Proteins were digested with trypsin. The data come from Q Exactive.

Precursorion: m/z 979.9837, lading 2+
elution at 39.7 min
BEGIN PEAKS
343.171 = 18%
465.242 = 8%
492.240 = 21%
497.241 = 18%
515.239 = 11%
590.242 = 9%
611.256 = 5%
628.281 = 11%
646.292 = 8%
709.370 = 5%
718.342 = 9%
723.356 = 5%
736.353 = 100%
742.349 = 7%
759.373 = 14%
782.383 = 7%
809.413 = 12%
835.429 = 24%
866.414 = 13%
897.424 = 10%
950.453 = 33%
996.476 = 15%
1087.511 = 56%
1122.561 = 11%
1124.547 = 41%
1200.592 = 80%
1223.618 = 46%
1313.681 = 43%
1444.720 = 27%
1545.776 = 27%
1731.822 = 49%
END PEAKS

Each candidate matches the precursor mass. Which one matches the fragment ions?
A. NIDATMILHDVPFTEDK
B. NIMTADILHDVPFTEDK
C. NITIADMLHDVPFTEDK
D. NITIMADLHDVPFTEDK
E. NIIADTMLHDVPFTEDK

Selected: A, NIDATMILHDVPFTEDK. Matched fragment ions of the b and y series: 15 for A, 12 for B, 10 for C, 10 for D and 10 for E.

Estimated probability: 99%
Fragment assignments: 492.240 y4, 736.353 y6, 835.429 y7, 950.453 y8, 1087.511 y9, 1200.592 y10, 1313.681 y11, 1444.720 y12, 1545.776 y13, 1731.822 y15, 866.414 y15^2, 515.239 b5, 646.292 b6, 759.373 b7, 1124.547 b10, 1223.618 b11, 718.342 y6-18, 497.241 b5-18, 628.281 b6-18, 742.349 b7-17